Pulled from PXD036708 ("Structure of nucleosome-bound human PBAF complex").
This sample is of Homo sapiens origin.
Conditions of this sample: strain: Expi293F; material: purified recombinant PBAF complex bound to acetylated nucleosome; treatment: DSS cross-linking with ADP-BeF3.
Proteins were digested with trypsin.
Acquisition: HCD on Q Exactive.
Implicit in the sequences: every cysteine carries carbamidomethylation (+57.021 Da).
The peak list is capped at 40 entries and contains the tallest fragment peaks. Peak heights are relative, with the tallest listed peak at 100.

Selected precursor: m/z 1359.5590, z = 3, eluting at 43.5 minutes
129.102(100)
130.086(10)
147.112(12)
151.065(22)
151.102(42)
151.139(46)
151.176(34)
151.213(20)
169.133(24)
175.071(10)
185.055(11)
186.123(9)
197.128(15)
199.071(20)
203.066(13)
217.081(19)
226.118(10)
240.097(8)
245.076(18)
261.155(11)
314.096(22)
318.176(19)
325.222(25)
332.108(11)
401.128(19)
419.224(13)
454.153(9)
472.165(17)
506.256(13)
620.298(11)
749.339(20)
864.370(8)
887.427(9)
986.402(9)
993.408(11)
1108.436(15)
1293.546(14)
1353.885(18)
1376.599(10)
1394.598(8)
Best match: DSESAPVKGGTMTDLDEQEDESMETTGKDEDENSTGNK, good
Formula: C159H254N44O77S2
Matched intensity: 73%
Neutral mass: 4075.655 Da
Residues whose order the peaks leave open: D1-S2, S4-D14, L15-D20, E21-T25, G27-K28
Peak identities: 129.10: y1-H2O; 130.09: y1-NH3; 147.11: y1; 169.13: internal PV-CO; 175.07: a2; 185.06: b2-H2O; 186.12: internal KG; 197.13: internal PV; 199.07: internal SE-H2O; 203.07: b2; 217.08: internal SE; 245.08: internal DE; 261.16: y2; 314.10: b3-H2O; 318.18: y3; 325.22: internal PVK; 332.11: b3; 401.13: b4-H2O; 419.22: y4; 472.17: b5-H2O; 506.26: y5; 620.30: y6; 749.34: y7; 864.37: y8; 986.40: y18++; 993.41: y9; 1108.44: y10; 1293.55: y12; 1353.89: p-NH3+++; 1376.60: b14; 1394.60: y13